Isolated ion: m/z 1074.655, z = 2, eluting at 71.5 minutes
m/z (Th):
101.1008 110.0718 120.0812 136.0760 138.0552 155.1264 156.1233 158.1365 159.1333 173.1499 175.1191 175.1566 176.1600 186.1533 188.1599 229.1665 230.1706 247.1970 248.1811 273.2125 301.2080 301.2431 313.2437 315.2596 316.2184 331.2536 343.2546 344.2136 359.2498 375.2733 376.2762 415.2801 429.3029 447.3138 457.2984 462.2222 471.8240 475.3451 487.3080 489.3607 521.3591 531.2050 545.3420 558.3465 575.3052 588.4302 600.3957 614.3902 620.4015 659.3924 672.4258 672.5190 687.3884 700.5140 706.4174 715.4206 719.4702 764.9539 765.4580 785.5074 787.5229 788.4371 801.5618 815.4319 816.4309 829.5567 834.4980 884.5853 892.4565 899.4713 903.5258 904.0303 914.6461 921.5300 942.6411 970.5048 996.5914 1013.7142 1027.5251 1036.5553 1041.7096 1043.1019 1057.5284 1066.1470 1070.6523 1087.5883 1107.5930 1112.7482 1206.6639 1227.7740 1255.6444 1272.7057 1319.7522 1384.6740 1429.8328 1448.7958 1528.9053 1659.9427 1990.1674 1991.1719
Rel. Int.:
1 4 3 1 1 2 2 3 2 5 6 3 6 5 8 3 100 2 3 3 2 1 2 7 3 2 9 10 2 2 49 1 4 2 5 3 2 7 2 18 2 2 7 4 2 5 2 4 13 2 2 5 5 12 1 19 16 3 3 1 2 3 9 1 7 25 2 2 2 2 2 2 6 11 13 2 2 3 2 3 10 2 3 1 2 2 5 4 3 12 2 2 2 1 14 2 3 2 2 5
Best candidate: [TMT6plex]-LK[TMT6plex]EIVADSDVMLK[TMT6plex]
P(correct): 99%
Molecular formula: C88[13C]12H173N18[15N]3O27S | Calculated monoisotopic mass: 2147.2844 Da | Explained intensity: 68% | Cleavages seen: 12 of 12 | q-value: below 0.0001 | Measured neutral mass: 2147.295 Da | Order not fixed by the main ion series: none
Matched peaks: 230.1706 cleaved tag, 315.2596 a1+, 343.2546 b1+, 359.2498 y1-NH3+, 376.2762 y1+, 487.3080 int K[TMT6plex]E, 489.3607 y2+, 600.3957 int K[TMT6plex]EI, 614.3902 b7++, 620.4015 y3+, 672.5190 a2+, 700.5140 b2+, 706.4174 b9-H2O++, 715.4206 b9++, 719.4702 y4+, 764.9539 b10++, 765.4580 b10++ M+1, 801.5618 a3+, 829.5567 b3+, 834.4980 y5+, 903.5258 y12++, 904.0303 y12++ M+1, 914.6461 a4+, 921.5300 y6+, 942.6411 b4+, 1013.7142 a5+, 1036.5553 y7+, 1041.7096 b5+, 1066.1470 p-NH3++, 1107.5930 y8+, 1112.7482 b6+, 1206.6639 y9+, 1227.7740 b7+, 1319.7522 y10+, 1429.8328 b9+, 1448.7958 y11+, 1528.9053 b10+, 1659.9427 b11+

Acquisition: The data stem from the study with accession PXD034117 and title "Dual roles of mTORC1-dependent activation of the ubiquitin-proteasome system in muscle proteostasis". Source organism: Mus musculus. Experimental condition: material: skeletal muscle. enzyme=trypsin. These spectra were measured on Q Exactive HF.